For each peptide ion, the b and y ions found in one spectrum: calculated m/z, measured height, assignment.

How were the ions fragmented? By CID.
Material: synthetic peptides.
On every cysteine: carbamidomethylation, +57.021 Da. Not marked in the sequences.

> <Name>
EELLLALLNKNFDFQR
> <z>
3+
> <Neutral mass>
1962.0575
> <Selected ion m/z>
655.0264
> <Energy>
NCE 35
|m/z|Int.|Annotation|
|---:|---:|---:|
|259.092|20|b2|
|303.178|10|y2|
|356.674|40|y5++|
|372.177|20|b3|
|413.696|10|y6++|
|450.246|120|y3|
|477.743|60|y7++|
|485.261|30|b4|
|534.765|230|y8++|
|565.273|440|y4|
|569.348|40|b10++|
|591.307|450|y9++|
|598.345|30|b5|
|626.369|90|b11++|
|647.849|310|y10++|
|669.382|30|b6|
|683.367|950|y11++|
|699.903|80|b12++|
|712.341|180|y5|
|739.909|1000|y12++|
|757.417|20|b13++|
|782.466|40|b7|
|796.451|260|y13++|
|826.384|130|y6|
|830.951|10|b14++|
|852.993|230|y14++|
|895.550|40|b8|
|917.515|20|y15++|

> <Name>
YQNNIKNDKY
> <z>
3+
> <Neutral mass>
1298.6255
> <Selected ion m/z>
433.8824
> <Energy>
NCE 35
|m/z|Int.|Annotation|
|---:|---:|---:|
|182.081|140|y1|
|292.129|220|b2|
|310.176|60|y2|
|334.174|30|y5++|
|390.716|20|y6++|
|406.172|10|b3|
|425.203|150|y3|
|447.738|30|y7++|
|495.736|220|b8++|
|504.759|960|y8++|
|520.215|40|b4|
|539.246|100|y4|
|559.783|1000|b9++|
|568.788|710|y9++|
|633.299|40|b5|
|667.341|70|y5|
|780.425|10|y6|
|990.464|10|b8|

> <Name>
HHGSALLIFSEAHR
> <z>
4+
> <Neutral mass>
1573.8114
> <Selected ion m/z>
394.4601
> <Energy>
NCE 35
|m/z|Int.|Annotation|
|---:|---:|---:|
|175.119|30|y1|
|192.111|30|y3++|
|200.435|10|y5+++|
|210.093|30|b4++|
|245.611|50|b5++|
|275.125|20|b2|
|277.161|60|b8+++|
|287.152|210|y7+++|
|300.148|140|y5++|
|302.154|370|b6++|
|312.178|40|y2|
|324.847|260|y8+++|
|355.194|20|b10+++|
|358.696|700|b7++|
|362.542|160|y9+++|
|373.683|820|y6++|
|383.215|90|y3|
|386.221|60|y10+++|
|415.238|220|b8++|
|419.179|20|b4|
|430.225|1000|y7++|
|479.925|20|y13+++|
|486.767|820|y8++|
|488.772|80|b9++|
|490.216|270|b5|
|512.258|80|y4|
|543.309|160|y9++|
|578.827|90|y10++|
|596.809|30|b11++|
|599.290|140|y5|
|603.300|350|b6|
|622.343|10|y11++|
|716.384|190|b7|
|746.358|60|y6|
|829.468|20|b8|

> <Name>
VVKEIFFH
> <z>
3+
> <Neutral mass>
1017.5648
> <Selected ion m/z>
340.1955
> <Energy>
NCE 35
|m/z|Int.|Annotation|
|---:|---:|---:|
|156.077|60|y1|
|199.144|130|b2|
|225.610|120|y3++|
|228.644|50|b4++|
|282.152|30|y4++|
|285.186|50|b5++|
|303.145|110|y2|
|358.721|20|b6++|
|410.721|1000|y6++|
|432.255|50|b7++|
|450.214|260|y3|
|456.282|20|b4|
|460.255|790|y7++|
|563.298|30|y4|
|569.366|30|b5|
|692.340|40|y5|

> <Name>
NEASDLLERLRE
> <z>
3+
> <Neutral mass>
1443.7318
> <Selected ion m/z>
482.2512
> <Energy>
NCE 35
|m/z|Int.|Annotation|
|---:|---:|---:|
|148.060|50|y1|
|244.093|150|b2|
|315.130|40|b3|
|351.698|60|y5++|
|402.162|20|b4|
|408.240|90|y6++|
|417.246|50|y3|
|464.782|240|y7++|
|522.296|90|y8++|
|565.812|300|y9++|
|571.296|10|b10++|
|573.347|10|y4|
|601.330|1000|y10++|
|630.273|10|b6|
|649.347|510|b11++|
|665.852|130|y11++|
|815.473|20|y6|

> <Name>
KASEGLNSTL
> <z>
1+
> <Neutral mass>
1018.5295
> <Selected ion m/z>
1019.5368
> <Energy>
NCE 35
|m/z|Int.|Annotation|
|---:|---:|---:|
|416.214|190|b4|
|434.225|40|y4|
|473.235|80|b5|
|547.309|10|y5|
|586.320|560|b6|
|604.330|60|y6|
|700.362|490|b7|
|733.373|130|y7|
|787.394|540|b8|
|820.405|250|y8|
|888.442|1000|b9|
|891.442|170|y9|

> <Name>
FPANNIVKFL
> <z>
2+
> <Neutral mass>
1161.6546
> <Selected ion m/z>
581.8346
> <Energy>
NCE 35
|m/z|Int.|Annotation|
|---:|---:|---:|
|245.128|80|b2|
|279.170|550|y2|
|316.166|60|b3|
|407.265|470|y3|
|424.255|10|y7++|
|430.208|30|b4|
|442.753|110|b8++|
|459.774|60|y8++|
|506.334|230|y4|
|508.300|690|y9++|
|516.287|1000|b9++|
|544.251|60|b5|
|619.418|60|y5|
|657.336|190|b6|
|733.461|60|y6|
|756.404|410|b7|
|847.504|90|y7|
|884.499|830|b8|
|918.541|210|y8|
|1015.594|40|y9|
|1031.567|40|b9|

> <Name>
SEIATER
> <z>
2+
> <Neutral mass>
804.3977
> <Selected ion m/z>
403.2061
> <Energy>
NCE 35
|m/z|Int.|Annotation|
|---:|---:|---:|
|175.119|60|y1|
|217.082|560|b2|
|295.169|70|y5++|
|304.162|50|y2|
|330.166|270|b3|
|359.690|20|y6++|
|476.246|580|y4|
|502.251|10|b5|
|589.330|1000|y5|
|631.293|20|b6|

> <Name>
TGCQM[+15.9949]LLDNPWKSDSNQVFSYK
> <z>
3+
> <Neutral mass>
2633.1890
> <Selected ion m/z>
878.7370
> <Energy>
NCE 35
|m/z|Int.|Annotation|
|---:|---:|---:|
|310.176|30|y2|
|319.107|30|b3|
|397.208|100|y3|
|447.166|30|b4|
|486.743|20|y8++|
|544.277|190|y4|
|587.772|20|y10++|
|594.201|40|b5|
|643.345|170|y5|
|651.820|170|y11++|
|707.285|80|b6|
|730.837|40|b12++|
|744.859|50|y12++|
|771.404|70|y6|
|774.353|100|b13++|
|793.386|600|y13++|
|820.369|340|b7|
|831.866|230|b14++|
|850.407|1000|y14++|
|885.446|50|y7|
|907.921|660|y15++|
|932.404|40|b16++|
|935.396|230|b8|
|964.463|700|y16++|
|972.479|300|y8|
|996.433|120|b17++|
|1021.005|610|y17++|
|1045.967|80|b18++|
|1049.439|150|b9|
|1087.505|150|y9|
|1094.523|560|y18++|
|1119.501|80|b19++|
|1146.492|20|b10|
|1158.552|410|y19++|
|1163.017|20|b20++|
|1174.537|520|y10|
|1238.567|110|y20++|
|1244.549|30|b21++|
|1267.078|20|y21++|
|1302.632|50|y11|
|1332.571|100|b11|
|1460.666|10|b12|
|1488.712|10|y12|

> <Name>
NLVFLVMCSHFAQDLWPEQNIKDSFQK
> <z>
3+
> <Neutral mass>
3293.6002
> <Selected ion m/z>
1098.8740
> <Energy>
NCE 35
|m/z|Int.|Annotation|
|---:|---:|---:|
|327.203|80|b3|
|422.240|20|y3|
|474.271|20|b4|
|490.264|10|y8++|
|509.272|150|y4|
|554.293|60|y9++|
|587.355|70|b5|
|601.296|30|b10++|
|624.299|70|y5|
|667.341|650|y11++|
|674.831|20|b11++|
|686.424|130|b6|
|710.349|80|b12++|
|752.394|180|y6|
|760.381|250|y12++|
|774.379|40|b13++|
|817.464|250|b7|
|831.892|180|b14++|
|865.478|90|y7|
|874.436|80|y14++|
|888.434|50|b15++|
|938.465|50|y15++|
|973.984|80|y16++|
|977.495|130|b8|
|979.521|160|y8|
|981.474|130|b16++|
|1030.000|90|b17++|
|1047.518|210|y17++|
|1064.527|180|b9|
|1107.579|40|y9|
|1116.048|100|y18++|
|1158.551|40|b19++|
|1159.564|160|y19++|
|1201.586|130|b10|
|1215.572|20|b20++|
|1236.622|110|y10|
|1239.579|360|y20++|
|1272.114|50|b21++|
|1305.099|790|y21++|
|1333.675|1000|y11|
|1336.162|120|b22++|
|1348.654|150|b11|
|1354.633|490|y22++|
|1393.675|280|b23++|
|1411.175|170|y23++|
|1419.691|160|b12|
|1484.710|740|y24++|
|1510.725|30|b25++|
|1519.754|150|y12|
|1534.244|210|y25++|
|1547.750|120|b13|
|1574.755|60|b26++|
|1590.786|40|y26++|
|1632.838|70|y13|
|1662.777|140|b14|
|1747.865|10|y14|
|1775.861|170|b15|
|1875.924|10|y15|
|1946.961|20|y16|
|1961.940|230|b16|